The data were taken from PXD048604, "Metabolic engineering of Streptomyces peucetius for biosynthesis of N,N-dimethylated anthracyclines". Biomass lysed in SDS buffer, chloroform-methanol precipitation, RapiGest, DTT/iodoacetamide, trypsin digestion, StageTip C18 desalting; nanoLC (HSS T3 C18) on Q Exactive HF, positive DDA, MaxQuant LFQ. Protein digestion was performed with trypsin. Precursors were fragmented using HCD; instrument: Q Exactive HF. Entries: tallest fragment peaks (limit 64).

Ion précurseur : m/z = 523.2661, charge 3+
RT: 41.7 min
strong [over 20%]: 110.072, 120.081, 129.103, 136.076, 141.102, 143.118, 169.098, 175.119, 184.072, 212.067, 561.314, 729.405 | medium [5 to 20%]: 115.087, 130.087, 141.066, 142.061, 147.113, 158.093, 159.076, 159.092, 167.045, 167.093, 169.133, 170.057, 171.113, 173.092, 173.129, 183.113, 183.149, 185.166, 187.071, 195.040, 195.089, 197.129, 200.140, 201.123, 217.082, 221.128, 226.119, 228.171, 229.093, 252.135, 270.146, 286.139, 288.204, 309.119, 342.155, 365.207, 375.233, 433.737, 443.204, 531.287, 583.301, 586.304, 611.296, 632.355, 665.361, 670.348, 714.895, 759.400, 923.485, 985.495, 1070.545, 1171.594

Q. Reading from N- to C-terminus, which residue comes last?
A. Residue: arginine (R).

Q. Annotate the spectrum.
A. y1 +R = 175.119, y2 +L = 288.204, y3 +S = 375.233, y4 +W = 561.314, y5 +A = 632.355, y6 +P = 729.405, y6++ = 365.207, y7++ +H = 433.737, y8 +G = 923.485, y9 +F = 1070.545, y10 +T = 1171.594, y10++ = 586.304, y12++ +PA = 670.348, b2 +NN = 229.093, y1-NH3 = 158.093, b2-NH3 = 212.067, b3-NH3 = 309.119, int PA-CO = 141.102, int GH-CO = 167.093, int PA = 169.098, int AT = 173.092, int SL-CO = 173.129, int SL-H2O = 183.113, int GH = 195.089, int SL = 201.123, int PAT-H2O = 252.135, int PAT = 270.146, int FGH = 342.155, int TFGH = 443.204, int PATFGH = 611.296, imm H = 110.072, imm F = 120.081, imm W = 159.092

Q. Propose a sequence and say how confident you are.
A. NNPATFGHPAWSLR - 99%